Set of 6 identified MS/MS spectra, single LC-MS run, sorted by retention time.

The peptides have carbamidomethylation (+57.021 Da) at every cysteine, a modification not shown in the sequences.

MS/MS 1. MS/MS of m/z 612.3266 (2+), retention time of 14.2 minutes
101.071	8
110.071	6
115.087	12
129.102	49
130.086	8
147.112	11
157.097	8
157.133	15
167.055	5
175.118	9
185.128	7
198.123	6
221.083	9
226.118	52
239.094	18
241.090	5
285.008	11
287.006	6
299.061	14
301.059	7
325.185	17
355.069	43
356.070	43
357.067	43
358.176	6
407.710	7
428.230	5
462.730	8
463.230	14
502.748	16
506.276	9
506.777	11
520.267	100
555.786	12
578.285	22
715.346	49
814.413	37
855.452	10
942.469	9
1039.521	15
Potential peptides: {"LAPQVHNTTSR": 0.99}
Chemical formula: C51H86N18O17
Monoisotopic mass: 1222.6418 Da
Matched intensity: 54%
Observed mass: 1222.639 Da
Fragment ions:
101.071	8	Imm-Q
110.071	6	Imm-H
115.087	12	?
129.102	49	?
130.086	8	?
147.112	11	?
157.097	8	?
157.133	15	a2
167.055	5	?
175.118	9	y1
185.128	7	b2
198.123	6	internal PQ-CO
221.083	9	?
226.118	52	internal PQ
239.094	18	?
241.090	5	?
285.008	11	?
287.006	6	?
299.061	14	?
301.059	7	?
325.185	17	internal PQV
355.069	43	?
356.070	43	?
357.067	43	?
358.176	6	y6++
407.710	7	y7++
428.230	5	?
462.730	8	y8-H2O++
463.230	14	y8-NH3++
502.748	16	?
506.276	9	?
506.777	11	?
520.267	100	y9++
555.786	12	y10++
578.285	22	y5
715.346	49	y6
814.413	37	y7
855.452	10	?
942.469	9	y8
1039.521	15	y9

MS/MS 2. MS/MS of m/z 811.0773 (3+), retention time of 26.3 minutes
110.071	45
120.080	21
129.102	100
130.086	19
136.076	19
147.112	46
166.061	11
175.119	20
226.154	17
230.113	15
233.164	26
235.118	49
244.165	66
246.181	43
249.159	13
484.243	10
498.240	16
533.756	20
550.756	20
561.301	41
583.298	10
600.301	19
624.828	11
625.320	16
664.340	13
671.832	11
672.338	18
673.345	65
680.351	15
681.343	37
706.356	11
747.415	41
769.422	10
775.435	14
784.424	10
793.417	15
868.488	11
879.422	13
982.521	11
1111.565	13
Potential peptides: {"KVNVQECHAVGPEAHTIPGYPK": 0.90}
Chemical formula: C107H167N31O32S
Monoisotopic mass: 2430.2114 Da
Matched intensity: 42%
Observed mass: 2430.210 Da
Fragment ions:
110.071	45	Imm-H
120.080	21	?
129.102	100	y1-H2O
130.086	19	y1-NH3
136.076	19	Imm-Y
147.112	46	y1
166.061	11	?
175.119	20	?
226.154	17	y2-H2O
230.113	15	?
233.164	26	?
235.118	49	?
244.165	66	y2
246.181	43	?
249.159	13	?
484.243	10	?
498.240	16	b8++
533.756	20	b9++
550.756	20	?
561.301	41	y5
583.298	10	?
600.301	19	?
624.828	11	?
625.320	16	?
664.340	13	?
671.832	11	?
672.338	18	?
673.345	65	?
680.351	15	?
681.343	37	?
706.356	11	?
747.415	41	?
769.422	10	?
775.435	14	y7
784.424	10	?
793.417	15	?
868.488	11	?
879.422	13	b16++
982.521	11	?
1111.565	13	?

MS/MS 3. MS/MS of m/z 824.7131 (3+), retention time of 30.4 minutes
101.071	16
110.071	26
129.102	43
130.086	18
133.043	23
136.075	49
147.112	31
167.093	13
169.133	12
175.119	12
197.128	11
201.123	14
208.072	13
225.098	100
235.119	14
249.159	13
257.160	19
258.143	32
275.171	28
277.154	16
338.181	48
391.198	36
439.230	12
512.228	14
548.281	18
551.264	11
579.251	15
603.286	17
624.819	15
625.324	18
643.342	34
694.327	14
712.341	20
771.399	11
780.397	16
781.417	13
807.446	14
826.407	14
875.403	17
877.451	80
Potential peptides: {"(carb)-SHLMSLYSACSSEVPHGPVDQK": 0.90}
Chemical formula: C104H162N30O36S2
Monoisotopic mass: 2471.1209 Da
Matched intensity: 65%
Observed mass: 2471.117 Da
Fragment ions:
101.071	16	Imm-Q
110.071	26	Imm-H
129.102	43	y1-H2O
130.086	18	y1-NH3
133.043	23	Imm-C(cam)
136.075	49	Imm-Y
147.112	31	y1
167.093	13	?
169.133	12	internal VP-CO
175.119	12	?
197.128	11	internal VP
201.123	14	internal SL
208.072	13	?
225.098	100	?
235.119	14	internal PH
249.159	13	internal LY-CO
257.160	19	y2-H2O
258.143	32	y2-NH3
275.171	28	y2
277.154	16	internal LY
338.181	48	?
391.198	36	?
439.230	12	y8++
512.228	14	b4
548.281	18	?
551.264	11	?
579.251	15	?
603.286	17	internal PHGPVD
624.819	15	?
625.324	18	y6-H2O
643.342	34	y6
694.327	14	b6-H2O
712.341	20	b6
771.399	11	?
780.397	16	y7
781.417	13	?
807.446	14	?
826.407	14	?
875.403	17	b7
877.451	80	y8

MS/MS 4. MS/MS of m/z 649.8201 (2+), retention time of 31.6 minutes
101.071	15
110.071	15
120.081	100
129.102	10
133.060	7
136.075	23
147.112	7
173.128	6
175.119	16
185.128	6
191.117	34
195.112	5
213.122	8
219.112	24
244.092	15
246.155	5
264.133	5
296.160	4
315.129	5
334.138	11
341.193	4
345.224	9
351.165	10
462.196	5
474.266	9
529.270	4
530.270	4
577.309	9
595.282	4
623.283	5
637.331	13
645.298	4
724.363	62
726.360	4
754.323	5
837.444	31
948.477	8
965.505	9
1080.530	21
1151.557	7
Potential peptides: {"FADQLSYEVAR": 0.99}
Chemical formula: C58H87N15O19
Monoisotopic mass: 1297.6303 Da
Matched intensity: 77%
Observed mass: 1297.626 Da
Fragment ions:
101.071	15	Imm-Q
110.071	15	?
120.081	100	Imm-F
129.102	10	?
133.060	7	?
136.075	23	Imm-Y
147.112	7	?
173.128	6	?
175.119	16	y1
185.128	6	?
191.117	34	a2
195.112	5	?
213.122	8	?
219.112	24	b2
244.092	15	internal DQ
246.155	5	y2
264.133	5	?
296.160	4	?
315.129	5	internal ADQ
334.138	11	b3
341.193	4	?
345.224	9	y3
351.165	10	?
462.196	5	b4
474.266	9	y4
529.270	4	?
530.270	4	?
577.309	9	?
595.282	4	?
623.283	5	?
637.331	13	y5
645.298	4	?
724.363	62	y6
726.360	4	?
754.323	5	?
837.444	31	y7
948.477	8	y8-NH3
965.505	9	y8
1080.530	21	y9
1151.557	7	y10

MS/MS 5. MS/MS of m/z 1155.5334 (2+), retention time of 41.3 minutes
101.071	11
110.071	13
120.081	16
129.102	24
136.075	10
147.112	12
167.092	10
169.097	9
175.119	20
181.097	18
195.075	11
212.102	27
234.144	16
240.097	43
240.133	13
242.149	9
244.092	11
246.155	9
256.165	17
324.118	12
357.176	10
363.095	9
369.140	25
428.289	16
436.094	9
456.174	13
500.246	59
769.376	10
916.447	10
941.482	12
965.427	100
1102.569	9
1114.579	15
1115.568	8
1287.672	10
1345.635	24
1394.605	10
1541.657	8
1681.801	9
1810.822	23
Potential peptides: {"KGAQDPTAFSVQDPWFCEAR": 0.90}
Chemical formula: C102H148N28O32S
Monoisotopic mass: 2309.0535 Da
Matched intensity: 49%
Observed mass: 2309.052 Da
Fragment ions:
101.071	11	Imm-Q
110.071	13	?
120.081	16	Imm-F
129.102	24	?
136.075	10	?
147.112	12	?
167.092	10	?
169.097	9	b2-NH3
175.119	20	y1
181.097	18	?
195.075	11	?
212.102	27	?
234.144	16	?
240.097	43	?
240.133	13	b3-NH3
242.149	9	?
244.092	11	internal QD
246.155	9	y2
256.165	17	?
324.118	12	?
357.176	10	?
363.095	9	?
369.140	25	?
428.289	16	?
436.094	9	?
456.174	13	?
500.246	59	b5
769.376	10	b8
916.447	10	b9
941.482	12	?
965.427	100	y7
1102.569	9	b11
1114.579	15	?
1115.568	8	?
1287.672	10	?
1345.635	24	b13
1394.605	10	y11
1541.657	8	y12
1681.801	9	?
1810.822	23	y15

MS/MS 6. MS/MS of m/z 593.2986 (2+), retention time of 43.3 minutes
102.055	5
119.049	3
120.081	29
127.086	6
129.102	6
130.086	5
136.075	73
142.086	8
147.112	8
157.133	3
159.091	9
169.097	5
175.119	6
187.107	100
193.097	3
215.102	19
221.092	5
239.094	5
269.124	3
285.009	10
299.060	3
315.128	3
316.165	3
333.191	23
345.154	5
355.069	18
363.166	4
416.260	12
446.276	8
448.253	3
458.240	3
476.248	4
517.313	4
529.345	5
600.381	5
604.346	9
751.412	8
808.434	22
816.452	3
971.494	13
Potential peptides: {"DVYGFSALWK": 0.99}
Chemical formula: C58H80N12O15
Monoisotopic mass: 1184.5866 Da
Matched intensity: 76%
Observed mass: 1184.583 Da
Fragment ions:
102.055	5	?
119.049	3	?
120.081	29	Imm-F
127.086	6	?
129.102	6	y1-H2O
130.086	5	y1-NH3
136.075	73	Imm-Y
142.086	8	?
147.112	8	y1
157.133	3	?
159.091	9	Imm-W
169.097	5	?
175.119	6	?
187.107	100	a2
193.097	3	internal YG-CO
215.102	19	b2
221.092	5	internal YG
239.094	5	?
269.124	3	?
285.009	10	?
299.060	3	?
315.128	3	?
316.165	3	y2-NH3
333.191	23	y2
345.154	5	?
355.069	18	?
363.166	4	internal GFSA
416.260	12	?
446.276	8	y3
448.253	3	?
458.240	3	internal SALW
476.248	4	?
517.313	4	y4
529.345	5	?
600.381	5	?
604.346	9	y5
751.412	8	y6
808.434	22	y7
816.452	3	?
971.494	13	y8

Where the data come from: The biological source of the sample is Homo sapiens. Recorded for this sample: run type: fraction series; strain: MHCC97H; material: cells; health: hepatocellular carcinoma; method: Q Exactive, data-dependent LC-MS/MS. Fragmentation was carried out by HCD.